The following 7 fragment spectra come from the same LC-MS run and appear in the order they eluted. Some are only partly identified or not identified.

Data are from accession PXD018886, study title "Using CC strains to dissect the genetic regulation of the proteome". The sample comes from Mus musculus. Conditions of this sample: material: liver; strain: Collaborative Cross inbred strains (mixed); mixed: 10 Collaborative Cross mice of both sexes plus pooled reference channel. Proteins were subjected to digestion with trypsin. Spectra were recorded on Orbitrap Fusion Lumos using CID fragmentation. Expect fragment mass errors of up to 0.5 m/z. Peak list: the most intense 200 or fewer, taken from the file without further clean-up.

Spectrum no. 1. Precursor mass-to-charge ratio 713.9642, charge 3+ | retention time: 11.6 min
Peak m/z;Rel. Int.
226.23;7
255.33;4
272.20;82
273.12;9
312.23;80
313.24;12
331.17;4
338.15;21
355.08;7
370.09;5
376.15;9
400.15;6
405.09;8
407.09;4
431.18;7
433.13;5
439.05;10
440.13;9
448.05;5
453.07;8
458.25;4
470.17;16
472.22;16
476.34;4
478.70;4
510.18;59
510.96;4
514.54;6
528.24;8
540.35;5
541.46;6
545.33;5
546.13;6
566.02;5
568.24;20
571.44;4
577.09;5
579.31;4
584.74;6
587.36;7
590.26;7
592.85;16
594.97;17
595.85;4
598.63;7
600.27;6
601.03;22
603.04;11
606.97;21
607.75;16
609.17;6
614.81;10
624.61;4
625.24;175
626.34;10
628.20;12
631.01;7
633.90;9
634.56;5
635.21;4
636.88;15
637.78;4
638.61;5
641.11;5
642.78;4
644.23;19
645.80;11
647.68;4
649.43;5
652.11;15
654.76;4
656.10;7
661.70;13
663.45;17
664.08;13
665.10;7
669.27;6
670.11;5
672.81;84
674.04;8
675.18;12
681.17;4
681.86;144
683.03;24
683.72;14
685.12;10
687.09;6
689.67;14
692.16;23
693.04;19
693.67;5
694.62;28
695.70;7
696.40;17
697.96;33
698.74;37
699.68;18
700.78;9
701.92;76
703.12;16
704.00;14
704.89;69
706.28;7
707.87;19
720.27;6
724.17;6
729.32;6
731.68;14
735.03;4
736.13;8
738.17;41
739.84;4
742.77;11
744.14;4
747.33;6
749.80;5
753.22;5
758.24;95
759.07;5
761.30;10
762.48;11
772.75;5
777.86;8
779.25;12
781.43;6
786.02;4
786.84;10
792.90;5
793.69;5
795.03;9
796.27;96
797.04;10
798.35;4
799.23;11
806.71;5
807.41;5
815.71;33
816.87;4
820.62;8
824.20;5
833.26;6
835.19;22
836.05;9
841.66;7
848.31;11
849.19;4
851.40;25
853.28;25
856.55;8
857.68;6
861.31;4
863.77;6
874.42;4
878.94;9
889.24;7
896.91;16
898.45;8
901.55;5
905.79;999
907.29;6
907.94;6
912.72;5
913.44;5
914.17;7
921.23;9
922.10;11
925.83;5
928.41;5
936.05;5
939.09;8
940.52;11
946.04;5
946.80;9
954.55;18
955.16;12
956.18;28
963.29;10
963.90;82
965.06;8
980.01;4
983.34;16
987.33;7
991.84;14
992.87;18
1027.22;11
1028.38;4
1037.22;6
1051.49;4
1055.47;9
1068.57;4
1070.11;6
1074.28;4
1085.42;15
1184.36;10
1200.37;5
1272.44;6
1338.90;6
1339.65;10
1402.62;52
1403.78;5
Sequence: NVPQEDIC[Carbamidomethyl]EDSDIDGDYR
P(correct): 0.99
Competing matches: none found
Precursor error: +0.4 ppm; Order not shown by the fragments: N1-V2, P3-Q4, D6-I7, E9-D10, G15-D16, Y17-R18
Marked peaks: y5 at 625.24, b7 at 796.27, b13²⁺ at 758.24, y11²⁺ at 672.81, y16²⁺ at 963.90, b12²⁺ at 701.92, y4 at 510.18, b12 at 1402.62, y6 at 738.17, b14²⁺ at 815.71, b8 at 956.18, y7 at 853.28, y14²⁺ at 851.40, b10²⁺ at 601.03, y2 at 338.15, b5 at 568.24, y5 iso1 at 626.34, b12 iso1 at 1403.78

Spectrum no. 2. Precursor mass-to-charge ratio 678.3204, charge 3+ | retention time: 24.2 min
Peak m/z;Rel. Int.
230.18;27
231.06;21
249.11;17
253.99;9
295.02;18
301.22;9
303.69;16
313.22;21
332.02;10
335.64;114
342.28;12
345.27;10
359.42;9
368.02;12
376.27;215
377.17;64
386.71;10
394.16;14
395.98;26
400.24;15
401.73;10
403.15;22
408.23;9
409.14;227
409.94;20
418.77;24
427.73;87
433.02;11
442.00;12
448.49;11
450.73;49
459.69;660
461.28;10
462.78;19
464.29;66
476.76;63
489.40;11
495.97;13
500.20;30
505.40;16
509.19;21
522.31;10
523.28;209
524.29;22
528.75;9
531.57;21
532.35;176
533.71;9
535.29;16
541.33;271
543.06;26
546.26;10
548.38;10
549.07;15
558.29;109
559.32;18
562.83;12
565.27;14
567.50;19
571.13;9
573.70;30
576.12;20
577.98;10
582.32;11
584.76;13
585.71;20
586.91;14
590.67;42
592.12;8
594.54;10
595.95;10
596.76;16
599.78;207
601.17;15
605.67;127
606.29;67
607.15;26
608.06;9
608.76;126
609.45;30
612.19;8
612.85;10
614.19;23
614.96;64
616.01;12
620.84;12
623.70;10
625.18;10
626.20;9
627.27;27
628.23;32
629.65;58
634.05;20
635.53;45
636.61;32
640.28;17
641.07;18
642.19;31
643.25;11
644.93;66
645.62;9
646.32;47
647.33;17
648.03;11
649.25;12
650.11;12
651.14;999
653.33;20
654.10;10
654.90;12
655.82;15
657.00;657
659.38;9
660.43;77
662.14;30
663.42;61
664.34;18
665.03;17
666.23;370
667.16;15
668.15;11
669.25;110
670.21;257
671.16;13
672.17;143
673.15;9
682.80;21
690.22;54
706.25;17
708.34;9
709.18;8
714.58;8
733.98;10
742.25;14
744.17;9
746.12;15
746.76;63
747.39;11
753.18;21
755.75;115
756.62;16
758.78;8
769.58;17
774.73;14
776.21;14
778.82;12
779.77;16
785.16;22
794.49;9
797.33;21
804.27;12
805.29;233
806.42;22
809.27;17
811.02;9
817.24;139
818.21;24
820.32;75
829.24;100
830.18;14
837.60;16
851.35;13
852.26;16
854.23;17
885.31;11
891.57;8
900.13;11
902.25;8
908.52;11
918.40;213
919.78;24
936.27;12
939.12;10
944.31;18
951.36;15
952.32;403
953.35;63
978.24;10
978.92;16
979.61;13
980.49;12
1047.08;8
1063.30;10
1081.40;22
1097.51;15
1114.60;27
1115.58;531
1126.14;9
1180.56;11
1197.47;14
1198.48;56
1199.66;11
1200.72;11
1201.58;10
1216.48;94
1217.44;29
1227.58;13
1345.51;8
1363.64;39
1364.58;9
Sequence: [TMT6plex]-AYPEDFYTM[Oxidation]MM[Dioxidation]K[TMT6plex]
P(correct): 0.45
Competing matches: [TMT6plex]-AYPEDFYTM[Oxidation]M[Dioxidation]MK[TMT6plex], probability 0.40; [TMT6plex]-AYPEDFYTMM[Dioxidation]M[Oxidation]K[TMT6plex], probability 0.10
The peaks do not settle the modification site.
Marked peaks (top candidate): y5²⁺ at 459.69, b7 at 1115.58, b6 at 952.32, y6²⁺ at 541.33, y3 at 670.21, b5 at 805.29, y4²⁺ at 409.14, y1 at 376.27, y5 at 918.40, b8-H2O²⁺ at 599.78, y6-H2O²⁺ at 532.35, y8²⁺ or b4-H2O at 672.17, y4 at 817.24, y7-H2O²⁺ at 605.67, b8²⁺ at 608.76, y3²⁺ at 335.64, b7²⁺ at 558.29, b11²⁺ at 829.24, b8 at 1216.48, b2 at 464.29, y1 iso1 at 377.17, y7²⁺ at 614.96, b6 iso1 at 953.35, b6²⁺ at 476.76, b8-H2O at 1198.48, b4 at 690.22, b9 at 1363.64, b8 iso1 at 1217.44, y4 iso1 at 818.21, b5 iso1 at 806.42, y6 at 1081.40, y3-NH3 at 653.33, y3 iso1 at 671.16, b8-H2O iso1 at 1199.66, b9 iso1 at 1364.58

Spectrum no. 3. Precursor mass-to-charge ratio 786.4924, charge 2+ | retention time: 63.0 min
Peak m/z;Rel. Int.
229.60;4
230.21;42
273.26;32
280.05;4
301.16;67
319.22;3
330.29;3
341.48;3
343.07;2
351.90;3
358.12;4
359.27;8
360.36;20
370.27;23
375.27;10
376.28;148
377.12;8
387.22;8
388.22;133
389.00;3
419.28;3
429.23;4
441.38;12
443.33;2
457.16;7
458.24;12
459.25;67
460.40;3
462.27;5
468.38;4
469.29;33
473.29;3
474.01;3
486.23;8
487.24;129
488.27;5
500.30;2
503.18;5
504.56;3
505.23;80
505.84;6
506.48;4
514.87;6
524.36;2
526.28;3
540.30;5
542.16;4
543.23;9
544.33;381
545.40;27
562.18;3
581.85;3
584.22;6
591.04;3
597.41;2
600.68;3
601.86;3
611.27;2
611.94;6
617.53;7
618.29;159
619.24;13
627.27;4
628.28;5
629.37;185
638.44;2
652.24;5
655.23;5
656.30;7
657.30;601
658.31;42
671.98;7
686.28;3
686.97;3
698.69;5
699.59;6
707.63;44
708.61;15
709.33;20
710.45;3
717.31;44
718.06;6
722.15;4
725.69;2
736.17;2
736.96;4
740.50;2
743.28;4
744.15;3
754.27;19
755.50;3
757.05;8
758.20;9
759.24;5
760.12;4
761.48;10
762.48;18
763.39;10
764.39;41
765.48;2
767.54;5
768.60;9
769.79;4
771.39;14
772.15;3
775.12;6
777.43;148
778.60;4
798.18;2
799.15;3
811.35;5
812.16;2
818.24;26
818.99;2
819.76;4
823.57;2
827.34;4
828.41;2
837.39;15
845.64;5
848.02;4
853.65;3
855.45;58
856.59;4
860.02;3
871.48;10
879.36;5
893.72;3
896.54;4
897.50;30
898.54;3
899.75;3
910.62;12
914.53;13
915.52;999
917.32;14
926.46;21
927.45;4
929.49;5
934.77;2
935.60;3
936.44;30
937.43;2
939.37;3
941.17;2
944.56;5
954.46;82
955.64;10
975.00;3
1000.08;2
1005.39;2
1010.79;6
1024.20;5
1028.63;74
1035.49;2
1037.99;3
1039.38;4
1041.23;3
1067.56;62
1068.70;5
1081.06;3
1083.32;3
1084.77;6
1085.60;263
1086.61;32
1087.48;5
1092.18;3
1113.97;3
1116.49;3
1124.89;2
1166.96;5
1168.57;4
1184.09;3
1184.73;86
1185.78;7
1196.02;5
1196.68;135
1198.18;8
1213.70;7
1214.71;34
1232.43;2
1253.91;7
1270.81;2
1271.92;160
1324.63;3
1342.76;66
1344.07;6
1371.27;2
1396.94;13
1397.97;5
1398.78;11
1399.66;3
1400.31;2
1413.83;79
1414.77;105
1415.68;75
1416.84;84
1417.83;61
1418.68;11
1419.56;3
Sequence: [TMT6plex]-ASVGLPTVLEK[TMT6plex]
P(correct): 0.99
Competing matches: none found
Precursor error: +0.2 ppm; Specificity: one end was not made by the enzyme; Order not shown by the fragments: P6-T7
Marked peaks: y6 at 915.52, b5 at 657.30, b4 at 544.33, y8 at 1085.60, a5 at 629.37, y10 at 1271.92, y3 at 618.29, y1 at 376.28, prec-H2O²⁺ at 777.43, b10 at 1196.68, b2 at 388.22, b3 at 487.24, y9 at 1184.73, b8 at 954.46, y2 at 505.23, y7 at 1028.63, a3 at 459.25, b1 at 301.16, b7 at 855.45, y4 at 717.31, b5 iso1 at 658.31, b3-H2O at 469.29, a1 at 273.26, y8 iso1 at 1086.61, b8-H2O at 936.44, y6-H2O at 897.50, b4 iso1 at 545.40, b2-H2O at 370.27, a8 at 926.46, y3 iso1 at 619.24, b8 iso1 at 955.64, y1 iso1 at 377.12, y9 iso1 at 1185.78, b3 iso1 at 488.27, b7 iso1 at 856.59, y6-H2O iso1 at 898.54, b8-H2O iso1 at 937.43

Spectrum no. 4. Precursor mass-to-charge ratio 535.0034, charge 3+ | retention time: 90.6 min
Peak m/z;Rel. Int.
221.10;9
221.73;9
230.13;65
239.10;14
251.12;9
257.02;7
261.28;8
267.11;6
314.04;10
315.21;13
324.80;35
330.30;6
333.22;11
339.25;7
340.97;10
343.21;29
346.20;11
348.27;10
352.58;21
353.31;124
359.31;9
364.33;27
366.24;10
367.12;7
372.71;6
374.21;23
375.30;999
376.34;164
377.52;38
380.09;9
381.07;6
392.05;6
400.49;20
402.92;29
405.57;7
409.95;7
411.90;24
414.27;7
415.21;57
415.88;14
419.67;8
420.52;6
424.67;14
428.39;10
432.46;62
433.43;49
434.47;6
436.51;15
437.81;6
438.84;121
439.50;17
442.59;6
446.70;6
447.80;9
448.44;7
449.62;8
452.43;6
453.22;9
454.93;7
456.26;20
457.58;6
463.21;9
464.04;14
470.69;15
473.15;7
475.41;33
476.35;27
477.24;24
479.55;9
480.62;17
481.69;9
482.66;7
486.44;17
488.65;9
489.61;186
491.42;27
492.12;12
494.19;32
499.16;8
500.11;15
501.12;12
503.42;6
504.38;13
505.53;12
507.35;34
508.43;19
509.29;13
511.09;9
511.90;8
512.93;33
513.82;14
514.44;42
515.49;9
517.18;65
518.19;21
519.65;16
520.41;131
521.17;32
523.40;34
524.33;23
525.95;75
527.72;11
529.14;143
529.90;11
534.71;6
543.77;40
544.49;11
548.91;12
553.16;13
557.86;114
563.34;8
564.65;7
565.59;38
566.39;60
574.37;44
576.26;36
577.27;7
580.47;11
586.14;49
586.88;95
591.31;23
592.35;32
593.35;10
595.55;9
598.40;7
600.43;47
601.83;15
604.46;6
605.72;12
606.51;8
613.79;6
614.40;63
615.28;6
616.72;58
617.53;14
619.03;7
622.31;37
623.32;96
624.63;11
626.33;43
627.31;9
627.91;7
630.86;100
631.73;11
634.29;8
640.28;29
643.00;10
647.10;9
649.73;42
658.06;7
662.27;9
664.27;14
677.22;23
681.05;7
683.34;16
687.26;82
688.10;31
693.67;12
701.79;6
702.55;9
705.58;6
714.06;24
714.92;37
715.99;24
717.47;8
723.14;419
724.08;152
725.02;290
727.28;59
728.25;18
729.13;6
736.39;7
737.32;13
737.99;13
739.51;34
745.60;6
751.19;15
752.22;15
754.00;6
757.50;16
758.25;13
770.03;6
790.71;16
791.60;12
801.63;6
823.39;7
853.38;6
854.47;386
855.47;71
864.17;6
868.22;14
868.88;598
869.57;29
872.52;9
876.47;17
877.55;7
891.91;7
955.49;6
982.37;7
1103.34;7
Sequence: [TMT6plex]-ILGLLDTHLK[TMT6plex] with a sodium ion in place of a proton (+21.982 Da); the site is not settled
P(correct): 0.40
Competing matches: another sequence or form, probability 0.60
Marked peaks: prec-H2O³⁺ at 529.14, b6²⁺ at 438.84, b8²⁺ at 557.86, y9²⁺ at 630.86, b9²⁺ at 614.40, y8²⁺ at 574.37, b5 at 739.51, b1 at 343.21, b2 at 456.26

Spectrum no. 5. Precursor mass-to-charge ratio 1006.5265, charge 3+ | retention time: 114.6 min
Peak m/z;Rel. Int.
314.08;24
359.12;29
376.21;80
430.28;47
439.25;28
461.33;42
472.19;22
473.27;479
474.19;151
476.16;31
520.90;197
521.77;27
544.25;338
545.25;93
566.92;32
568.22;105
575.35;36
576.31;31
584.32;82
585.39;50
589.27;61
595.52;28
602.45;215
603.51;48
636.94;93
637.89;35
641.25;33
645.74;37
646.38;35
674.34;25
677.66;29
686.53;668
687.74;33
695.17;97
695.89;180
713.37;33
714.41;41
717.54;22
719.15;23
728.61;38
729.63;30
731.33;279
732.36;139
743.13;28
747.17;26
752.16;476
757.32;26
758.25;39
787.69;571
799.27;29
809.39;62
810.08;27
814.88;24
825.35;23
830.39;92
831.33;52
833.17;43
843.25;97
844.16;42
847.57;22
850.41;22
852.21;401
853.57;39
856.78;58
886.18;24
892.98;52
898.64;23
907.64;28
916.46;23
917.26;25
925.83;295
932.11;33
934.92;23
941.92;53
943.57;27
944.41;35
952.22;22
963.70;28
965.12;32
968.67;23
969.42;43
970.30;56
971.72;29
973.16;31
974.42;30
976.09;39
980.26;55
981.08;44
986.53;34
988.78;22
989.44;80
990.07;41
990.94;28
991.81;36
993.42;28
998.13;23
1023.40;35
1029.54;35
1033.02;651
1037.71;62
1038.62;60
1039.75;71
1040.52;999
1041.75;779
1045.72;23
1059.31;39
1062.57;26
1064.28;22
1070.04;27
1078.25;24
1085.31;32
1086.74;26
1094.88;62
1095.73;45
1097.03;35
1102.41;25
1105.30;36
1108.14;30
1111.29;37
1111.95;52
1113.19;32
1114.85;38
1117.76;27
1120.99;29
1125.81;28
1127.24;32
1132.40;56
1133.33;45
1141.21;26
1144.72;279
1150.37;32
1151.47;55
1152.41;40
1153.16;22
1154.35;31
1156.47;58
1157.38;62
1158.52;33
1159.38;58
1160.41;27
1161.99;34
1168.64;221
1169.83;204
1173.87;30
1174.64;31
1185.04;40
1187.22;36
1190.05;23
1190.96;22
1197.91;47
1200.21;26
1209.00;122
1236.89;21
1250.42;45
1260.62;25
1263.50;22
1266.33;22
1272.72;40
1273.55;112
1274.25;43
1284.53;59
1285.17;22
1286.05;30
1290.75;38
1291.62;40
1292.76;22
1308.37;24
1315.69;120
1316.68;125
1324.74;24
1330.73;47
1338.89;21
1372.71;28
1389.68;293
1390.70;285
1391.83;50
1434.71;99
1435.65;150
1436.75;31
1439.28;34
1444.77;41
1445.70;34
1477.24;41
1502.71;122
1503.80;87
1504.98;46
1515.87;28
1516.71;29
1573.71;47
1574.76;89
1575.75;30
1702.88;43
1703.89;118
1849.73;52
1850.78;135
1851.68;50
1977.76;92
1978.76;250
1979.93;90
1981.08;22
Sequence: [TMT6plex]-EANPPAC[Carbamidomethyl]YGTVLAEFQPLVEEPK[TMT6plex]
P(correct): 0.99
Competing matches: none found
Precursor error: -1.5 ppm; Specificity: one end was not made by the enzyme; Order not shown by the fragments: E1-A2, P5-A6, G9-V11, P17-L18
Marked peaks: y7 at 1040.52, b11-H2O²⁺ at 686.53, b13²⁺ at 787.69, y2 at 473.27, b12²⁺ at 752.16, b14²⁺ at 852.21, b3 at 544.25, b15²⁺ at 925.83, b11 at 1389.68, b11 iso1 at 1390.70, y4 at 731.33, y8 at 1168.64, y3 at 602.45, y8 iso1 at 1169.83, y7²⁺ at 520.90, y2 iso1 at 474.19, y4 iso1 at 732.36, b12 at 1502.71, b20²⁺ at 1209.00, y9 at 1315.69, b10-NH3 or b21²⁺ at 1273.55, b11²⁺ at 695.17, b3 iso1 at 545.25, y5 at 830.39, b12 iso1 at 1503.80, y3-H2O at 584.32, y1 at 376.21, b16²⁺ at 989.44, b6 at 809.39, b8 at 1132.40, y5 iso1 at 831.33, y3 iso1 at 603.51, b13 at 1573.71, b2 at 430.28, b8 iso1 at 1133.33, b14 at 1702.88, b7 at 969.42, y10 at 1444.77, y10 iso1 at 1445.70, y4-H2O at 713.37, b4 at 641.25, y11 iso1 at 1516.71, y11 at 1515.87

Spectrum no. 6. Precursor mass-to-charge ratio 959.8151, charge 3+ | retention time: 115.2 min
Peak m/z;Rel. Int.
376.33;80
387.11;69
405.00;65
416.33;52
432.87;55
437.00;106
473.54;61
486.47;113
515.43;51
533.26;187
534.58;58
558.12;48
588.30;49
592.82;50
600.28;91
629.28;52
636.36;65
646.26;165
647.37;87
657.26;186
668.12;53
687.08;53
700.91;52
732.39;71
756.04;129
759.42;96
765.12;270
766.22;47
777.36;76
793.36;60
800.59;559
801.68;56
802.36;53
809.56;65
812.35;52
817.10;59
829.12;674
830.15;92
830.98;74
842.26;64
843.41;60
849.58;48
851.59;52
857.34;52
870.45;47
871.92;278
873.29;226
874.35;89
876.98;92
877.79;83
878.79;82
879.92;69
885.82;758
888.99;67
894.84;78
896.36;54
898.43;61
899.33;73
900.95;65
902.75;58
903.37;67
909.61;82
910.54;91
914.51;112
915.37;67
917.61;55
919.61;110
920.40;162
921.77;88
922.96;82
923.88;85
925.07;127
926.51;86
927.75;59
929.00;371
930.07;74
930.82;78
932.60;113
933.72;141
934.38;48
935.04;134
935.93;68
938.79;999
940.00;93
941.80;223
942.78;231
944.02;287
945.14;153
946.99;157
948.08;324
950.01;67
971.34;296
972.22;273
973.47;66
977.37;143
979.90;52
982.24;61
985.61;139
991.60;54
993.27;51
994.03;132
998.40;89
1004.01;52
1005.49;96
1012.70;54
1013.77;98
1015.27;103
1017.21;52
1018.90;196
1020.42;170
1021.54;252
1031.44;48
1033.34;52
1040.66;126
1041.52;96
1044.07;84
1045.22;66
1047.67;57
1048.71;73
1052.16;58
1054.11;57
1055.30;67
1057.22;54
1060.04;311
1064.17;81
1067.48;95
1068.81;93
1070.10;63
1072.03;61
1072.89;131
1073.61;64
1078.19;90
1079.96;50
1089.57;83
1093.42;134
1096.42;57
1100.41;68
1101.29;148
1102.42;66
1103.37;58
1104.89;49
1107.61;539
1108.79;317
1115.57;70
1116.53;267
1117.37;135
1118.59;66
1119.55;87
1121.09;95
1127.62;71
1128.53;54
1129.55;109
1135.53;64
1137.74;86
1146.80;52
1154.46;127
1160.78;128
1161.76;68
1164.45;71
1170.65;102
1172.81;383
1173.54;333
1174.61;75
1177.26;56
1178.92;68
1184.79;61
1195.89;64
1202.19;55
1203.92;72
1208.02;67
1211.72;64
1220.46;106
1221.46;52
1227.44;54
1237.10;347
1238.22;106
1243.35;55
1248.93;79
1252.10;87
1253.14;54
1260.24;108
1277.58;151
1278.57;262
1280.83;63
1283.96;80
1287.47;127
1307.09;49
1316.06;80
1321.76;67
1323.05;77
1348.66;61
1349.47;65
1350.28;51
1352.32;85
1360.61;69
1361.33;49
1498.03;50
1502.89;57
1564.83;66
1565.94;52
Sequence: [TMT6plex]-C[Carbamidomethyl]MDHVVPMISEAGLSFNLIQTER picked at isotope +1
P(correct): 0.90
Competing matches: [TMT6plex]-C[Carbamidomethyl]MDHVVPMISEAGLSFN[Deamidated]LIQTER, probability 0.10
Deamidation and a 13C precursor both add about 1 Da.
Order not shown by the fragments: C1-D3, H4-V6, P7-M8, S10-E11, T21-R23
Marked peaks (top candidate): b14²⁺ at 885.82, b13²⁺ at 829.12, b12²⁺ at 800.59, y9 at 1107.61, b19²⁺ at 1172.81, b15²⁺ at 929.00, b20²⁺ at 1237.10, y9 iso1 at 1108.79, b6 at 971.34, b11²⁺ at 765.12, y7 at 873.29, y4 at 533.26, y8 at 1020.42, y5 at 646.26, y11 at 1277.58, y10 at 1220.46, y6 at 759.42, y20²⁺ at 1121.09, b8²⁺ at 600.28, y7 iso1 at 874.35, y5 iso1 at 647.37, y14 at 1564.83, y12 at 1348.66, y10 iso1 at 1221.46, y14 iso1 at 1565.94

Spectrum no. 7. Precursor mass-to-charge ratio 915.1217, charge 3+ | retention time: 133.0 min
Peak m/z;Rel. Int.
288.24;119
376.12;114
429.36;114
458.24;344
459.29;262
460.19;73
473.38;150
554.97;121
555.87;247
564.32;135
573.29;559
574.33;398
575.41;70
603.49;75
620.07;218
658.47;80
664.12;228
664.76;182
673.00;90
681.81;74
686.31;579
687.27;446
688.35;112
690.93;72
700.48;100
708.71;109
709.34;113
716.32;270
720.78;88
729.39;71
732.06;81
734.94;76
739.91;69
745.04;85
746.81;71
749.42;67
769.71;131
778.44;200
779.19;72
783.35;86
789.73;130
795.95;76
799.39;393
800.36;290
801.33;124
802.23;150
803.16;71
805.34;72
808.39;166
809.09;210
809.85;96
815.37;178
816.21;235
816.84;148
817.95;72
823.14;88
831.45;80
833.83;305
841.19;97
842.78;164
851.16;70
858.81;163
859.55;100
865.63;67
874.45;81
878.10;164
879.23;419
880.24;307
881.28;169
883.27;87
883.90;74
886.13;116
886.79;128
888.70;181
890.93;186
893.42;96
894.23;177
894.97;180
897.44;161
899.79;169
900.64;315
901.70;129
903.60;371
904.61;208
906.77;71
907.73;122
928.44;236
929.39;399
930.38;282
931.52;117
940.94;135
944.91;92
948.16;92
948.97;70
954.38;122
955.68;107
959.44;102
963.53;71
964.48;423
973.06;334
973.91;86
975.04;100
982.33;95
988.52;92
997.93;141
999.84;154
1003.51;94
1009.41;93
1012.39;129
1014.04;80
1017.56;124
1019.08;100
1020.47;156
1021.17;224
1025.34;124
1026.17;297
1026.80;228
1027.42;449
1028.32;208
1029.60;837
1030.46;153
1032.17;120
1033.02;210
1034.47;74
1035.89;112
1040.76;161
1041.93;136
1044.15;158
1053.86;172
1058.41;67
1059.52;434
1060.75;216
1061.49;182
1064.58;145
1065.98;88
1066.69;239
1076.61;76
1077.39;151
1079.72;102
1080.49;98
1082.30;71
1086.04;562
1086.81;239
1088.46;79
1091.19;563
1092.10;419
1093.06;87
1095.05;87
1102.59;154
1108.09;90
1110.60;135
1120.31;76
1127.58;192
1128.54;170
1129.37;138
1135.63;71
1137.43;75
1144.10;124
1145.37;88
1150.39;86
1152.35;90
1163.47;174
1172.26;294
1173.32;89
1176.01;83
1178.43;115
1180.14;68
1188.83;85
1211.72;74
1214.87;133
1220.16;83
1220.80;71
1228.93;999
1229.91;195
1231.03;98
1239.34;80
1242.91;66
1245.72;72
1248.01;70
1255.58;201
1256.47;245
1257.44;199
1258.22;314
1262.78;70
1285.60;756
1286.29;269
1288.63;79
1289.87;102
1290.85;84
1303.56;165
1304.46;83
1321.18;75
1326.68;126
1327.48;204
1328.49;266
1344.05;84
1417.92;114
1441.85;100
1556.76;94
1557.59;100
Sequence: [TMT6plex]-ELDEYFTQANDQMEIIDGLIR picked at isotope +1
P(correct): 0.75
Competing matches: [TMT6plex]-ELDEYFTQANDQ[Deamidated]MEIIDGLIR, probability 0.15; [TMT6plex]-ELDEYFTQAN[Deamidated]DQMEIIDGLIR, probability 0.05
Deamidation and a 13C precursor both add about 1 Da.
Marked peaks (top candidate): y6 at 686.31, y5 at 573.29, y9 at 1059.52, b5 at 879.23, y7 at 799.39, y4 at 458.24, b4 at 716.32, y8 at 928.44, b8 at 1255.58, b11²⁺ at 778.44, y14²⁺ at 808.39, y15²⁺ at 858.81, b10²⁺ at 720.78, y17²⁺ at 1014.04, b16-H2O²⁺ at 1076.61, b14-H2O²⁺ at 963.53